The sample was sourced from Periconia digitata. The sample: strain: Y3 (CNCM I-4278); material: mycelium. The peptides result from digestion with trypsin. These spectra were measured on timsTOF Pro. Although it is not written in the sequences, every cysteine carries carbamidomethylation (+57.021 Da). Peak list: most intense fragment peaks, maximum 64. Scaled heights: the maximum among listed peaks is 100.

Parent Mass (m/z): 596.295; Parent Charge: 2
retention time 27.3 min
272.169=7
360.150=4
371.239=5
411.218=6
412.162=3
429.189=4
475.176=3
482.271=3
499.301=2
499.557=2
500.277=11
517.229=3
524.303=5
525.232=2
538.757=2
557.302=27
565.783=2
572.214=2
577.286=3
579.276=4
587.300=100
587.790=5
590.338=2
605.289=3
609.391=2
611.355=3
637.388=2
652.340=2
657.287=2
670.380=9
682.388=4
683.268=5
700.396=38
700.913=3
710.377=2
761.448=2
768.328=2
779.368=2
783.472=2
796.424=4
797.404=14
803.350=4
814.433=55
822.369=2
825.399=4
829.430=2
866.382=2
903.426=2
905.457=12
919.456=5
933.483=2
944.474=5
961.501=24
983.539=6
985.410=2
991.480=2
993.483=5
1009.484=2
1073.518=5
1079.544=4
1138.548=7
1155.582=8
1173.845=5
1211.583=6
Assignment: ETFNLSEVPR
Est. probability: 99%
Mods: none; Calculated mass: 1190.5932 Da; Bond coverage: 7 of 9; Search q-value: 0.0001; Protein: Mitochondrial inner membrane protein 1 (PDIGIT_LOCUS3498, A0A9W4XMF9); Measured neutral mass: 1190.575 Da
Fragment annotation:
272.17 y2
360.15 b3-H2O
371.24 y3
475.18 b4-NH3
482.27 y4-H2O
500.28 y4
587.30 parent-H2O 2+
587.79 parent-NH3 2+
605.29 b5
682.39 y6-H2O
700.40 y6
796.42 y7-H2O
797.40 y7-NH3
803.35 b7-H2O
814.43 y7
944.47 y8-NH3
961.50 y8